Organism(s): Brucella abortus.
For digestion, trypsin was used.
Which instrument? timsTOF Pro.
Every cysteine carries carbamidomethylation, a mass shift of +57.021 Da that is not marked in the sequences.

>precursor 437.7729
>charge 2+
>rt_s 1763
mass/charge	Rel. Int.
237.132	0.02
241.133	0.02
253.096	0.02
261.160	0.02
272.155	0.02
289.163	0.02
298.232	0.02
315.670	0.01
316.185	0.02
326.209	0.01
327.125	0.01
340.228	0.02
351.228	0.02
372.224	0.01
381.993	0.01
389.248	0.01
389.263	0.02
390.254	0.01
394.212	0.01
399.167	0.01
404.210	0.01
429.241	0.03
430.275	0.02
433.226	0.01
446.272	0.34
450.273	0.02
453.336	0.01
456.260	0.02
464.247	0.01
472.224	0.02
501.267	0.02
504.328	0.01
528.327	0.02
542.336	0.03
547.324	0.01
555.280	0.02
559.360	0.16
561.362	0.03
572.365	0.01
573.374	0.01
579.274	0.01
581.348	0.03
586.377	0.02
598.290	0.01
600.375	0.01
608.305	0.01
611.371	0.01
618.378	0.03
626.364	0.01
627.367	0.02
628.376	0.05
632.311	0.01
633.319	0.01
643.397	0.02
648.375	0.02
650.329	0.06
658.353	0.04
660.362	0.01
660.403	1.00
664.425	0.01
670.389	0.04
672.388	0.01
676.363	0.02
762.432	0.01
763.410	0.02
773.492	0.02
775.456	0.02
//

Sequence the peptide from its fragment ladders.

The precursor at m/z 437.7729 with charge 2+ has a neutral mass of 873.531 Da.

y series | from C-terminus | start H2O + H+ (19.018):
y ion 389.248: +370.230 = a stretch that the mass alone does not identify
y ion 446.272: +57.024 = G
y ion 559.360: +113.088 = L/I
y ion 660.403: +101.043 = T
y ion 773.492: +113.089 = L/I
Final y -> MH+: 101.05 = T

Putting the steps together: TLTLG[370.230]. This is not a full sequence. Mass does not tell L from I, so L stands for either.

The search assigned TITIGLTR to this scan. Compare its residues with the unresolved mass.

370.230: LTR, 370.233 by calculation
The peptide's calculated mass is 873.528 Da.

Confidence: 0.99
Assignments:
316.185  b3+
372.224  y3-NH3+
389.248  y3+
429.241  y4-NH3+
446.272  y4+
542.336  y5-NH3+
559.360  y5+
660.403  y6+
773.492  y7+